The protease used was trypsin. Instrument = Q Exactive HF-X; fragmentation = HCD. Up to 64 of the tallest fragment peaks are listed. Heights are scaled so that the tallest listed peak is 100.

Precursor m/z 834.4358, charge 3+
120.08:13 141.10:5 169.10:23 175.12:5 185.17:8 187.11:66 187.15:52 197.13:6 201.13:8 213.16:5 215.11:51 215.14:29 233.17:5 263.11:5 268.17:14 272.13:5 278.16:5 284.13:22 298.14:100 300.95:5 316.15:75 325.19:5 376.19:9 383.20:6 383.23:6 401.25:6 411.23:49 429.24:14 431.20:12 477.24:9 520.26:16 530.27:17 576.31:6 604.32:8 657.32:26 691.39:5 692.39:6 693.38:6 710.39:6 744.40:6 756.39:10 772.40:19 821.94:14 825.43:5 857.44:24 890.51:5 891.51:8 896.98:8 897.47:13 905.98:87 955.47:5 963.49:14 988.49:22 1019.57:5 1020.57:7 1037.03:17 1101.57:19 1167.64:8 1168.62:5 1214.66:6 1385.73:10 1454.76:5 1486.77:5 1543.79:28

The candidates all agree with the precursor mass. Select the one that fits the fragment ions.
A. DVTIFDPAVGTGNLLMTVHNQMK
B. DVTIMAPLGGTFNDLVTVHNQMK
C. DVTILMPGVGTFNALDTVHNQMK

Choose A, DVTIFDPAVGTGNLLMTVHNQMK. Number of matched b and y ions: 19 for A, 10 for B and 9 for C.

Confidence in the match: 99%
Fragment ions:
m/z 298.14: b3-H2O
m/z 905.98: y17(2+)
m/z 316.15: b3
m/z 187.11: a2
m/z 187.15: internal TI-CO
m/z 215.11: b2
m/z 411.23: b4-H2O
m/z 215.14: internal TI
m/z 1543.79: y14
m/z 657.32: y5
m/z 857.44: y7
m/z 169.10: internal PA
m/z 988.49: y8
m/z 284.13: internal DPA
m/z 1101.57: y9
m/z 772.40: y14(2+)
m/z 1037.03: y19(2+)
m/z 520.26: y4
m/z 268.17: internal PAV
m/z 821.94: y15(2+)
m/z 963.49: y18(2+)
m/z 429.24: b4
m/z 120.08: imm. F
m/z 897.47: y17-NH3(2+)
m/z 431.20: internal FDPA
m/z 756.39: y6
m/z 1385.73: y12
m/z 477.24: internal TIFD
m/z 376.19: internal IFD
m/z 896.98: y17-H2O(2+)
m/z 201.13: internal VT
m/z 576.31: b5
m/z 1214.66: y10
m/z 197.13: internal TI-H2O
m/z 383.20: internal DPAV
m/z 401.25: a4
m/z 141.10: internal PA-CO
m/z 1486.77: y13
m/z 263.11: internal FD
m/z 278.16: y2
m/z 325.19: internal PAVG